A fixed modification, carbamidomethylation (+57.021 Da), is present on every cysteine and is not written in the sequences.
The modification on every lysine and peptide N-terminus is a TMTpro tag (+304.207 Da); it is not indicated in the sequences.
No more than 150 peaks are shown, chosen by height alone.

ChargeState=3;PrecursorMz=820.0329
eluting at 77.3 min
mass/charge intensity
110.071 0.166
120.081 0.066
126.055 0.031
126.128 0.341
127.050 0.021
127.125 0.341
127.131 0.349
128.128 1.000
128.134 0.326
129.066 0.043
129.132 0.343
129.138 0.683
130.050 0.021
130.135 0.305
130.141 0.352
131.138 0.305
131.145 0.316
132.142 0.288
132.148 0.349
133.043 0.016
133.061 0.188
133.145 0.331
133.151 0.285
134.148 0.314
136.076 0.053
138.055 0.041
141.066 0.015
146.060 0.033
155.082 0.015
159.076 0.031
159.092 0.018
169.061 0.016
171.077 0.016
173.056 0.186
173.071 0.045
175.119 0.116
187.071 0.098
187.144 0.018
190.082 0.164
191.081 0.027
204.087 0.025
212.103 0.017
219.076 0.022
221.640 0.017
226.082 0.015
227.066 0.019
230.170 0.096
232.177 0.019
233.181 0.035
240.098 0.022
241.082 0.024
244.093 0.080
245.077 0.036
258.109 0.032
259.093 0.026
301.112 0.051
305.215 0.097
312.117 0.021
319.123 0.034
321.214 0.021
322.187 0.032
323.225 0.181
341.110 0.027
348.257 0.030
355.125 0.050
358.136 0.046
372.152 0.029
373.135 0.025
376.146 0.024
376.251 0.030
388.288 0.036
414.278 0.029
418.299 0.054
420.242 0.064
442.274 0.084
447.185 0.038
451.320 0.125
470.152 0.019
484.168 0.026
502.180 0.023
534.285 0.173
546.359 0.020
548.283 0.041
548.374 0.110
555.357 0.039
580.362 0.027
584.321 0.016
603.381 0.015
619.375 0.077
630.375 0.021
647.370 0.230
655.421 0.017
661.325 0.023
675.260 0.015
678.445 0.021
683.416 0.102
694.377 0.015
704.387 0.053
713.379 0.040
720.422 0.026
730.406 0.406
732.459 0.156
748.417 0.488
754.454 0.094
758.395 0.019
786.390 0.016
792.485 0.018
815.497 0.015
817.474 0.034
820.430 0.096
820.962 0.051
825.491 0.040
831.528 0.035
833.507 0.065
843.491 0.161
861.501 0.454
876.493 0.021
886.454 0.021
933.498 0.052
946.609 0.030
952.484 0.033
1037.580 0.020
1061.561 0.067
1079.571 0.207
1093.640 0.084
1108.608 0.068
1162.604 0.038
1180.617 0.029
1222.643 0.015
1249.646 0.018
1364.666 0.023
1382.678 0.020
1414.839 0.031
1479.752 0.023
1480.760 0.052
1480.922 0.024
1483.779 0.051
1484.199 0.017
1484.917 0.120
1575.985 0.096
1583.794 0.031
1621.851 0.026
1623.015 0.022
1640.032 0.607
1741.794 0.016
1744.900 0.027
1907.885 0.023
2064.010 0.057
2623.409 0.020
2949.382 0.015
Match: DNLTLW(+31.99)TSDQQDEEAGEGN [90%]
PTMs: dioxidation on W6
Elemental formula: C94[13C]7H153N25[15N]2O44
Precursor error: +1.2 ppm
Share of listed intensity explained: 67%
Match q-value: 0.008
Order taken from the database: S8-D9, Q10-E14, G18-N19
Peak assignments: y2 +GN at 190.082, y3 +E at 319.123, y4 +G at 376.146, y5 +A at 447.185, b1 +D at 420.242, b2 +N at 534.285, b3 +L at 647.370, b4 +T at 748.417, b5 +L at 861.501, b6 +W(+31.99) at 1079.571, b7 +T at 1180.617, b9 +SD at 1382.678, y2-NH3 at 173.056, y3-H2O at 301.112, y4-H2O at 358.136, b4-H2O at 730.406, b5-H2O at 843.491, b6-H2O at 1061.561, b7-H2O at 1162.604, b8-H2O at 1249.646, b9-H2O at 1364.666, a3 at 619.375, a4 at 720.422, a5 at 833.507, int. GEG-H2O at 226.082, int. EAG-H2O at 240.098, int. GEG at 244.093, int. EAG at 258.109, int. QDE-H2O at 355.125, int. DQQ at 372.152, int. QDE at 373.135, int. QDEE at 502.180, W immonium at 159.092, whole tag at 305.215, reporter ion at 126.128, reporter ion at 127.125, reporter ion at 127.131, reporter ion at 128.128, reporter ion at 128.134, reporter ion at 129.132, reporter ion at 129.138, reporter ion at 130.135, reporter ion at 130.141, reporter ion at 131.138, reporter ion at 131.145, reporter ion at 132.142, reporter ion at 132.148, reporter ion at 133.145, reporter ion at 133.151, reporter ion at 134.148

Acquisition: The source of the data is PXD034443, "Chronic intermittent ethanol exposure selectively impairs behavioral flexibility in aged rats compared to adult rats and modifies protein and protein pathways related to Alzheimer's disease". Taxonomy: Rattus norvegicus. The protease here was trypsin. The data come from Q Exactive HF.